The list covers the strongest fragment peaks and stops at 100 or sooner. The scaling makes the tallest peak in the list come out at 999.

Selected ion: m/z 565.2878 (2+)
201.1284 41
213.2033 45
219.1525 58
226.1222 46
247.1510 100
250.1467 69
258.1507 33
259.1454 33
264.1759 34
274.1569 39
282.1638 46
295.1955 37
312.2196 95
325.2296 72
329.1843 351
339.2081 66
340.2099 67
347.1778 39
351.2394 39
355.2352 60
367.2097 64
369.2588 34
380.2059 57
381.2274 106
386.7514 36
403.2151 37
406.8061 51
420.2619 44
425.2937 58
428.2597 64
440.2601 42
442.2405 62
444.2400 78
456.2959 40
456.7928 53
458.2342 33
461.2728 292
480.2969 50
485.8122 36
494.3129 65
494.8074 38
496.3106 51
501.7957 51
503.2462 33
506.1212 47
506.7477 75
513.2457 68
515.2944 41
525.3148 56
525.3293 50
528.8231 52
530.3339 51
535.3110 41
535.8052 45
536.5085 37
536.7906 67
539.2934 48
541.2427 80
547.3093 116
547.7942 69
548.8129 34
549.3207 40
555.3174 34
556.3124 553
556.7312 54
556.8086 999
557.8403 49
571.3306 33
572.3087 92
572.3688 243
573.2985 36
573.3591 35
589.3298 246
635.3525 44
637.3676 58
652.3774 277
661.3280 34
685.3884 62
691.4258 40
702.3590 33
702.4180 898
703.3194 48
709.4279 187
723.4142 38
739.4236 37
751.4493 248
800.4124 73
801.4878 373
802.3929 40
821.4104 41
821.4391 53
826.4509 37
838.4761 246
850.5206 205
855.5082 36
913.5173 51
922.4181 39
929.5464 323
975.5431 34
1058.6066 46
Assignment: SLKDEIDNVP
Match confidence: moderate, 65%
Also possible: something else (very weak, 35%)
Neutral mass: 1128.561 Da
Marked peaks: 556.81 [precursor-NH3++], 556.31 [precursor-H2O++], 329.18 [y3], 444.24 [b4], 539.29 [y5-H2O], 201.13 [b2], 573.30 [b5], 458.23 [b8++]

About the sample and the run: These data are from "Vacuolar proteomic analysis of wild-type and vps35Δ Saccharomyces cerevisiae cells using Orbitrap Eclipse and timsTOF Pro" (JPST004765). The material is from Saccharomyces cerevisiae. The sample: strain: BY4741; material: isolated vacuoles; genotype: wild type; time: stationary phase. Enzyme used for proteolysis: trypsin.